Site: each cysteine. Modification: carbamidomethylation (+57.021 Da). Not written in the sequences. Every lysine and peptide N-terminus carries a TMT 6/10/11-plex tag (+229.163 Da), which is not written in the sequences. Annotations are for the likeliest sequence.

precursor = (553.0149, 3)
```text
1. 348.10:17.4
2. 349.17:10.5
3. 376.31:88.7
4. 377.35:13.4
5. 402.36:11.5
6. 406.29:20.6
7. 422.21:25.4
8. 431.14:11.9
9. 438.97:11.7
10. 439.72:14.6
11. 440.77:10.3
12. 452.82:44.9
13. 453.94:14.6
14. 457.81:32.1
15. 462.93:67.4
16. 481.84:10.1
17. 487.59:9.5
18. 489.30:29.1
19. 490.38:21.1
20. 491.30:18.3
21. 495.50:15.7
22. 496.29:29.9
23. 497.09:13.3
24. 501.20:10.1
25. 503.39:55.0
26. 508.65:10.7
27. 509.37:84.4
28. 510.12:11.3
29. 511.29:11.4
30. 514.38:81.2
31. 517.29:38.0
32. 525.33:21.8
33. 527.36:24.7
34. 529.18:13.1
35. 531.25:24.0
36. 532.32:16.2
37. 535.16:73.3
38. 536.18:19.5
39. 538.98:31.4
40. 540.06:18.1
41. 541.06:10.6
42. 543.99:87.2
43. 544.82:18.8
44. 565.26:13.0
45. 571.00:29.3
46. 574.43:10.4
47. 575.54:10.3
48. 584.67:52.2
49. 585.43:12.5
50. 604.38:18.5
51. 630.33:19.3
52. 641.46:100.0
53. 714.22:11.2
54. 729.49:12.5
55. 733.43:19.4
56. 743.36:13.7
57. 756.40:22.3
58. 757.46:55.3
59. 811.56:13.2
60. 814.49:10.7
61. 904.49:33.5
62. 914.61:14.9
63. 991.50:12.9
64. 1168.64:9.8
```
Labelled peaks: y1 = 376.31, y2 = 489.30, y3 = 604.38, y4 = 733.43, b5 = 811.56, b5^2+ = 406.29, b6^2+ = 462.93, b7^2+ = 527.36, b8 = 1168.64, b9^2+ = 641.46, b8^2+ or b3 = 584.67, y1 isotope = 377.35
What it could be:
1) QIINLLEDLK, secure, 99%
Modifications: only the fixed ones; Theoretical neutral mass: 1656.0228 Da; Precursor error: +0.1 ppm; Explained intensity: 27%; Cleavages seen: 5 of 9; Order not shown by the fragments: Q1-L5

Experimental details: The sample is from Homo sapiens. The sample: fraction: 2. Peptides were produced with trypsin as the protease. Tandem mass spectra were obtained on Orbitrap Fusion Lumos by means of CID fragmentation. The fragment scans are low resolution (about ±0.5 m/z).